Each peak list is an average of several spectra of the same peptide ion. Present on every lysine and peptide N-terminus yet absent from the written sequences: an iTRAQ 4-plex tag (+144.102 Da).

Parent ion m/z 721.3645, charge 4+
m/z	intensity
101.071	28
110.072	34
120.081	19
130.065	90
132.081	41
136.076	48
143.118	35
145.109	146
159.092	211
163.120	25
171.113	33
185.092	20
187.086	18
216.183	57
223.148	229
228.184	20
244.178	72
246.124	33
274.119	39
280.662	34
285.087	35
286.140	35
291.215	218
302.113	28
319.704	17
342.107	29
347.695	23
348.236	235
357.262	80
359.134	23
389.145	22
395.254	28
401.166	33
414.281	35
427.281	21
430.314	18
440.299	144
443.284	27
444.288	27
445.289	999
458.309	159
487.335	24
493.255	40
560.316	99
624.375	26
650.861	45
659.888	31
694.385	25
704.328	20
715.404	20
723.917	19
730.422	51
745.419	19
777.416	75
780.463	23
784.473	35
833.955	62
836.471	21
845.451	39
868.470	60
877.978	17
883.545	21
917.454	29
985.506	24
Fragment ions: 101.071 -> Q immonium; 143.118 -> internal GL-CO; 145.109 -> whole tag; 159.092 -> W immonium; 171.113 -> internal GL; 185.092 -> internal PS; 216.183 -> a1; 223.148 -> y3(2+); 244.178 -> b1; 246.124 -> internal SW-CO; 274.119 -> internal SW; 280.662 -> y4(2+); 286.140 -> internal DGL; 291.215 -> y1; 302.113 -> internal WD; 348.236 -> y2; 357.262 -> b2; 359.134 -> internal WDG; 389.145 -> internal SWD; 401.166 -> internal DGLD; 427.281 -> y3-H2O; 430.314 -> a3; 440.299 -> b3-H2O; 445.289 -> y3; 458.309 -> b3; 560.316 -> y4; 650.861 -> b10(2+); 730.422 -> y6; 777.416 -> b13-H3PO4(2+); 784.473 -> b6; 833.955 -> b14-H3PO4(2+); 845.451 -> y7; 883.545 -> b7; 917.454 -> b15-H2O(2+)
Proposed peptide: VLTPTQVM[+15.9949]NRPSS[+79.9663]ISWDGLDPGK, probability 55%; else VLTPTQVM[+15.9949]NRPS[+79.9663]SISWDGLDPGK, probability 45%
The fragments leave the site open.
Organism: Mus musculus

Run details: The material is from Mus musculus. Fragmentation was done with HCD.